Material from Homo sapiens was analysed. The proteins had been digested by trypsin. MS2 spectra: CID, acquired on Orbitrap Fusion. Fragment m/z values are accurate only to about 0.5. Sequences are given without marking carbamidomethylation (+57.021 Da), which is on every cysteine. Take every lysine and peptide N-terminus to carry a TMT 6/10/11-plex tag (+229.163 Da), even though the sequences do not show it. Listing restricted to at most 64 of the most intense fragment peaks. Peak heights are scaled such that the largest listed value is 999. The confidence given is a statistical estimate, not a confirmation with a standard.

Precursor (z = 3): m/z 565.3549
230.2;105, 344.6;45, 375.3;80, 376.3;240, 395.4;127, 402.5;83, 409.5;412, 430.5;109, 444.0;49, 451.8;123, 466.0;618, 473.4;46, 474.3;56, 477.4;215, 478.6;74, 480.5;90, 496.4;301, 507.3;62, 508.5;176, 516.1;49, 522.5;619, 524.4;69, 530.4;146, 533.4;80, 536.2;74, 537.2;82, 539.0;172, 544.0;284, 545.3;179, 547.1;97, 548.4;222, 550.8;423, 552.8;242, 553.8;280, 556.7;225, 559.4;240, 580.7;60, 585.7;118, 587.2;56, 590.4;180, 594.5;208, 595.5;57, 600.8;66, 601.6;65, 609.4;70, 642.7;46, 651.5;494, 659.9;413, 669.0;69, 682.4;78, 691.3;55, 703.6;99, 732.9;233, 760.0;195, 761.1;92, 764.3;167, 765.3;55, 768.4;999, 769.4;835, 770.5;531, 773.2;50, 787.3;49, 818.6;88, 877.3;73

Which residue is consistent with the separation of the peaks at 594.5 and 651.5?
The distance between the peaks is 57.0, which fits the residue mass of glycine (G), 57.0.

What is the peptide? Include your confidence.
TKELIGSMK, 99%

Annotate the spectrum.
376.3  y1
409.5  b3 2+
466.0  b4 2+
522.5  b5 2+
550.8  b6 2+
585.7  b7-H2O 2+
594.5  y3
595.5  y3 M+1
651.5  y4
659.9  b8 2+